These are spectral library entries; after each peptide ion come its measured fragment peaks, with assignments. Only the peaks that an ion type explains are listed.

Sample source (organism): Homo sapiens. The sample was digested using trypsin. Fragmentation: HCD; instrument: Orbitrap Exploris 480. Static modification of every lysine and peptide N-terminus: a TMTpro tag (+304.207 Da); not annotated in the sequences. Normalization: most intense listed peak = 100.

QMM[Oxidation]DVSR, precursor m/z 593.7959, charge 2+
112.087 (18) [R-17 immonium] 157.109 (7) [y1-18] 158.093 (24) [y1-17] 175.119 (100) [y1] 245.125 (21) [y2-17] 305.215 (19) [whole tag] 343.209 (11) [y3-18] 344.192 (9) [y3-17] 361.219 (73) [y3] 405.278 (10) [a1]
433.272 (34) [b1] 476.246 (15) [y4] 561.799 (40) [parent-64^2+] 564.315 (10) [b2] 690.325 (7) [y6-64] 762.378 (29) [b4-64]
Assignment confidence: very likely
Other possibilities: QM[Oxidation]MDVSR, long shot